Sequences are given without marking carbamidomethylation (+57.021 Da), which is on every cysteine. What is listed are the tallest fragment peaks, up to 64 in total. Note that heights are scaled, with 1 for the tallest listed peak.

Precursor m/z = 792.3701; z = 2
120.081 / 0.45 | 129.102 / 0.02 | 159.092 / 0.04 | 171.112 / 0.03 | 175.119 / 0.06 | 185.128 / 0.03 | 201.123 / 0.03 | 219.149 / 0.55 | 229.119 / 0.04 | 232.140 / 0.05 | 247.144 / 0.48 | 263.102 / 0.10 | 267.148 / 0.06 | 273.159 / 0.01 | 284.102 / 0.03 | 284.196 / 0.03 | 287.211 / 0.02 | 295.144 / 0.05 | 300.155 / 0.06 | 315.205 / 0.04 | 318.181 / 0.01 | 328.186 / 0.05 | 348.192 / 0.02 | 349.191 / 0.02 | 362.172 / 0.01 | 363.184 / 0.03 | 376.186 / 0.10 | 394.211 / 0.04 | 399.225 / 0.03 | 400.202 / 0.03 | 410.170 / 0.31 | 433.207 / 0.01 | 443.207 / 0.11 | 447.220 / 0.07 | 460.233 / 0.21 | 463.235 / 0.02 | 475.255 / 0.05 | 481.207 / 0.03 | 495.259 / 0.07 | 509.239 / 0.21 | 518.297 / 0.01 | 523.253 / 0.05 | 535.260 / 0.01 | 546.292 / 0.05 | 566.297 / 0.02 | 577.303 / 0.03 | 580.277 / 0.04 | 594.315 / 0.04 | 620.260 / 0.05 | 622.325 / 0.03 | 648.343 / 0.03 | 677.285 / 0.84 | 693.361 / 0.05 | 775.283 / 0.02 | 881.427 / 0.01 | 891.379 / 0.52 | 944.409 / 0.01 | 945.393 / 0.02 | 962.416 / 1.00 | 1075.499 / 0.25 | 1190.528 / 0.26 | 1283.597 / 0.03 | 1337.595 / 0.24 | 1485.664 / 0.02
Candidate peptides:
* VFFDIAVDGCPMGR: 0.99
Mods: only the fixed ones | Formula: C70H106N18O20S2 | Calculated monoisotopic mass: 1582.7272 Da | Bonds covered: 11 of 13 | Observed mass: 1582.726 Da | Residues whose order the peaks leave open: V1-F2, V7-D8
Annotated peaks:
  120.081 imm(F)
  171.112 internal-AV
  175.119 y1
  185.128 internal-IA
  201.123 internal-DI-CO
  219.149 a2
  229.119 internal-DI
  232.140 y2
  247.144 b2
  263.102 internal-FD
  267.148 internal-FF-CO
  284.196 internal-IAV
  295.144 internal-FF
  300.155 internal-DIA
  363.184 y3
  376.186 internal-FDI
  394.211 b3
  399.225 internal-DIAV
  410.170 internal-FFD
  443.207 y4-NH3
  447.220 internal-FDIA
  460.233 y4
  509.239 b4
  523.253 internal-FFDI
  620.260 y5
  622.325 b5
  677.285 y6
  693.361 b6
  775.283 y7-NH3
  891.379 y8
  944.409 y9-H2O
  945.393 y9-NH3
  962.416 y9
  1075.499 y10
  1190.528 y11
  1337.595 y12

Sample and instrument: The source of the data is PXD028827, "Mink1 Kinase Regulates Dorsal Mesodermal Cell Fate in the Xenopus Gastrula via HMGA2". The biological material was derived from Xenopus tropicalis. MS/MS acquired on LTQ Orbitrap Elite.